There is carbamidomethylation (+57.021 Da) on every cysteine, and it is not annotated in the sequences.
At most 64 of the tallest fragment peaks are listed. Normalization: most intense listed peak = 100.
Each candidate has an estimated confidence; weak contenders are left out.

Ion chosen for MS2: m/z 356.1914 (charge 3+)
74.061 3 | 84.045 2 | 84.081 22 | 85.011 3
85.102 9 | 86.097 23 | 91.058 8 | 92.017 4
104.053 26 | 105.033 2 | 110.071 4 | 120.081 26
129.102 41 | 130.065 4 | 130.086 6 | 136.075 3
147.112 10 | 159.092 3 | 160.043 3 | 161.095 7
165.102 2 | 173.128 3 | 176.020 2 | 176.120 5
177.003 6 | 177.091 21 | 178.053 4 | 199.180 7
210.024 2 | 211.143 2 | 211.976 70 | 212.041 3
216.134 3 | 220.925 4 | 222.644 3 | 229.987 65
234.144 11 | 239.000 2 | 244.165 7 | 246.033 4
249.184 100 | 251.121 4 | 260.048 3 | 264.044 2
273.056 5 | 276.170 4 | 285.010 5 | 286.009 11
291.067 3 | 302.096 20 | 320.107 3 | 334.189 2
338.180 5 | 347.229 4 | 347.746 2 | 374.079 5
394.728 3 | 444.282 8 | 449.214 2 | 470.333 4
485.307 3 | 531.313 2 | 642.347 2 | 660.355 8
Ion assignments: y1 +K 147.112 | y1(2+) 74.061 | y2 +S 234.144 | y3 +L 347.229 | y4 +P 444.282 | y4(2+) 222.644 | y5 +S 531.313 | y6 +E 660.355 | y7(2+) +K 394.728 | y1-18 129.102 | y1-17 130.086 | y2-18 216.134 | y6-18 642.347 | a2 251.121 | imm(E-18) 84.045 | imm(K-17) 84.081 | imm(L/I) 86.097 | imm(M) 104.053 | imm(F) 120.081
Likeliest peptide: MFKESPLSK
Confidence: 0.99
Alternatives: none
PTMs: none | Calculated monoisotopic mass: 1065.5529 Da | Mass error: -0.5 ppm | Bond coverage: 7 of 8 | Neutral mass: 1065.552 Da

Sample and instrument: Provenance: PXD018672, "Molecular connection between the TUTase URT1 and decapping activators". The sample under study is from Arabidopsis thaliana. Proteins were cut into peptides with trypsin.